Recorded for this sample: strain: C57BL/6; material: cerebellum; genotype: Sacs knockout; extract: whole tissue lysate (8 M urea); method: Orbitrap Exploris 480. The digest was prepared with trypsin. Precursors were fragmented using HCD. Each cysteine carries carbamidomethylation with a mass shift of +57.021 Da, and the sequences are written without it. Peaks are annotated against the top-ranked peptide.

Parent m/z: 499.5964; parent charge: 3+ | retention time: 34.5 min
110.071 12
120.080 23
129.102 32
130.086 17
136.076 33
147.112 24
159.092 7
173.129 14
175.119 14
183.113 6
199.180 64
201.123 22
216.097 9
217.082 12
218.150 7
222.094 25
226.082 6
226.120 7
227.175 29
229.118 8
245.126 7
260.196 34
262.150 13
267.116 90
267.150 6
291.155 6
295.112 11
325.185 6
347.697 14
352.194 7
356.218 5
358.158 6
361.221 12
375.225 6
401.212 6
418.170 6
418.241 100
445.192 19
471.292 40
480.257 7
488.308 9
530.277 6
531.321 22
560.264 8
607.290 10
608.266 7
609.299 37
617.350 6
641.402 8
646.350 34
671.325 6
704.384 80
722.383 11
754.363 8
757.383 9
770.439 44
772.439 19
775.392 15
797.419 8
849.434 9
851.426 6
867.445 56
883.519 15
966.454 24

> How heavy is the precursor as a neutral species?
It is 1495.767 Da, since (m/z − 1.00728) × 3 gives that value.

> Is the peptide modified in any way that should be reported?
Nope.

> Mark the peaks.
175.119 is y1 | 262.150 is y2 | 361.221 is y3 | 418.241 is y4 | 531.321 is y5 | 646.350 is y6 | 775.392 is y7 | 352.194 is b3 | 480.257 is b4 | 609.299 is b5 | 722.383 is b6 | 851.426 is b7 | 966.454 is b8 | 245.126 is y2-NH3 | 401.212 is y4-NH3 | 757.383 is y7-H2O | 560.264 is b10-NH3²⁺ | 110.071 is imm H

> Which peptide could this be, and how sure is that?
  ITHQELEDLGVSR (confidence 0.99)

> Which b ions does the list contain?
b3, b4, b5, b6, b7 and b8.

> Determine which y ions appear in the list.
y1, y2, y3, y4, y5, y6 and y7.